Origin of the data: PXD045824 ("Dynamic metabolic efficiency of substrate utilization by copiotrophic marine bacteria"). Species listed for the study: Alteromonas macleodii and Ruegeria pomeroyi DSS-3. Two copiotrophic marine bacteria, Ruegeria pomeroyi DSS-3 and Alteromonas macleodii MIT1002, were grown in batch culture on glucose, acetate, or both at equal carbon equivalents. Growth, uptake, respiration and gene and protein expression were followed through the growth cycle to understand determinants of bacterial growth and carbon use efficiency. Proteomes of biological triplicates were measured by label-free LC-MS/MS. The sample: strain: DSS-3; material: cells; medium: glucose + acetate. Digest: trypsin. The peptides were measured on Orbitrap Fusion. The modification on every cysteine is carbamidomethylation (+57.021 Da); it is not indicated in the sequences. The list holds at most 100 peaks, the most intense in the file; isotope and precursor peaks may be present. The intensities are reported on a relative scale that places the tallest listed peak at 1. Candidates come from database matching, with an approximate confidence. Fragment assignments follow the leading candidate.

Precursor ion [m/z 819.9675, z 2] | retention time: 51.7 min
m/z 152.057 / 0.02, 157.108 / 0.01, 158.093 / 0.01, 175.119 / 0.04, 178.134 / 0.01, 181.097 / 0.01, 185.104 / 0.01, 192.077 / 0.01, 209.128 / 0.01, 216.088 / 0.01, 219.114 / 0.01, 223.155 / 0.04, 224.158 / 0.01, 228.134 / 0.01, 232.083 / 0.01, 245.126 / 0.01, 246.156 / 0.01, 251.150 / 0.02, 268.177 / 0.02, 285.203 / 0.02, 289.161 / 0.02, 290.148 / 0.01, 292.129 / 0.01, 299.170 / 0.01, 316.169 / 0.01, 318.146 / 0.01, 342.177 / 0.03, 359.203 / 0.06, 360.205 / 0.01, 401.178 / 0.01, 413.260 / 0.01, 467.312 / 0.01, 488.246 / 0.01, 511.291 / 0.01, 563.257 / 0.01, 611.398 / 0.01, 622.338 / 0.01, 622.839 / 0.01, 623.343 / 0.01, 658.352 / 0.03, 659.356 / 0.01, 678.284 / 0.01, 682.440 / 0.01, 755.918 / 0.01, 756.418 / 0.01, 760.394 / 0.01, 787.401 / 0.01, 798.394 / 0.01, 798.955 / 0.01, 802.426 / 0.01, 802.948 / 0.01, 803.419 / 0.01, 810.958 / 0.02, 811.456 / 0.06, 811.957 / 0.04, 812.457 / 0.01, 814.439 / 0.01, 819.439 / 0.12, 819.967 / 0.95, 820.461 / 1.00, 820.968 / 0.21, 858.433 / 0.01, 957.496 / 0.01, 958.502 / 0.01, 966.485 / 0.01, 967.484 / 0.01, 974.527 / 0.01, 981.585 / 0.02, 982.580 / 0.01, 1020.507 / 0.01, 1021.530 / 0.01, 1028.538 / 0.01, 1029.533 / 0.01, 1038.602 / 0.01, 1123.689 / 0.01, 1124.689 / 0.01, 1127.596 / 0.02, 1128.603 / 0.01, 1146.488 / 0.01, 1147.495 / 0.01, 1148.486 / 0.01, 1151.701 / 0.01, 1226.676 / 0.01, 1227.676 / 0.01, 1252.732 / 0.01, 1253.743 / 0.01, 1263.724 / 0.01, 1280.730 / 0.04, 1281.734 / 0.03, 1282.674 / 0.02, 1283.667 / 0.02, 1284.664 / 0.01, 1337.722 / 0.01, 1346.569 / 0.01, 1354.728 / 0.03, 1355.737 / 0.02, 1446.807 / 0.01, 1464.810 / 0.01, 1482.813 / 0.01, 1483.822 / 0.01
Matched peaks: 175.12 y1 +R | 359.20 y3 +PS | 488.25 y4 +E | 658.35 y6 +GI | 787.40 y7 +E | 858.43 y8 +A | 957.50 y9 +V | 1028.54 y10 +A | 1127.60 y11 +V | 1226.68 y12 +V | 1354.73 y13 +Q | 755.92 y14^2+ +R | 285.20 b2 +KR | 413.26 b3 +Q | 611.40 b5 +VV | 682.44 b6 +A | 981.59 b9 +VAE | 1038.60 b10 +G | 1151.70 b11 +I | 1280.73 b12 +E | 1464.81 b14 +PS | 157.11 y1-H2O | 158.09 y1-NH3 | 245.13 y2-NH3 | 342.18 y3-NH3 | 1337.72 y13-NH3 | 268.18 b2-NH3 | 511.29 b10-NH3^2+ | 1446.81 b14-H2O | 1123.69 a11 | 1252.73 a12 | 810.96 prec-H2O^2+ | 811.46 prec-NH3^2+ | 819.97 prec^2+ | 228.13 QV internal | 360.21 y3 isotope | 659.36 y6 isotope | 756.42 y14^2+ isotope | 811.96 prec-NH3^2+ isotope | 812.46 prec-NH3^2+ 2nd isotope | 958.50 y9 isotope | 982.58 b9 isotope | 1029.53 y10 isotope | 1124.69 a11 isotope | 1128.60 y11 isotope | 1227.68 y12 isotope | 1253.74 a12 isotope | 1281.73 b12 isotope | 1355.74 y13 isotope
Interpretation: KRQVVAVAEGIEPSR
Confidence: 0.99
Precursor mass error: -0.5 ppm; Explained intensity: 49%; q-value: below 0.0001; Protein match: Manganese ABC transporter, periplasmic protein (sitA, Q5LN46); Species: Ruegeria pomeroyi; Order not fixed by the main ion series: P13-S14